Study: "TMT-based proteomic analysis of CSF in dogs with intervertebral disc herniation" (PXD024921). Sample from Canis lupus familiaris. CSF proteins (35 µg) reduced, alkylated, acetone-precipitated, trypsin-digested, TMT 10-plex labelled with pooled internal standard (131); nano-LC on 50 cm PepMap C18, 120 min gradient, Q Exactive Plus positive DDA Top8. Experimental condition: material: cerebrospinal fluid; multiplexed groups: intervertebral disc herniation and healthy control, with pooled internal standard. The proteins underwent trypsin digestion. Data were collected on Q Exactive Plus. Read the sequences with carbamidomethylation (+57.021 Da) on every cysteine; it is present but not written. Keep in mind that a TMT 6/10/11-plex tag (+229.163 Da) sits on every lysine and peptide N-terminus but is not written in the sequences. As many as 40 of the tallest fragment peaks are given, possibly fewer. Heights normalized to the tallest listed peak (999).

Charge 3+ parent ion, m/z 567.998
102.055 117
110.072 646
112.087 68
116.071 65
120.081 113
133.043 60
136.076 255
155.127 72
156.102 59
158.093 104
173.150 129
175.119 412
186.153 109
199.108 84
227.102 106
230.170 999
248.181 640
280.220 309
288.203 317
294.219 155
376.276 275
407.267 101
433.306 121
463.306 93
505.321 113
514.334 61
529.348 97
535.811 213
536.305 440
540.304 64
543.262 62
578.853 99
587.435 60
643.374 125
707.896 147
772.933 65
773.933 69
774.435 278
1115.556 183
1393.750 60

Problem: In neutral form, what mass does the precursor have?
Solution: 1700.972 Da, calculated as (m/z − 1.00728) × 3.

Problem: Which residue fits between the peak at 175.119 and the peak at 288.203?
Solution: The match is leucine or isoleucine (L/I): gap 113.084, residue mass 113.084.

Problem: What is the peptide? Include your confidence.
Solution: KPELTEEELR
Est. probability: 99%

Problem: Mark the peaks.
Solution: 175.119: y1; 288.203: y2; 1115.556: y9; 587.435: b1; 294.219: b1^2+; 407.267: b3^2+; 514.334: b5^2+; 578.853: b6^2+; 643.374: b7^2+; 707.896: b8^2+; 158.093: y1-17; 505.321: b5-18^2+; 102.055: immonium E; 112.087: immonium R-17; 230.170: whole tag

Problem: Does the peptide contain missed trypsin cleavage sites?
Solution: No, none.

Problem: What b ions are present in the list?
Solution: b1, b3, b5, b6, b7 and b8.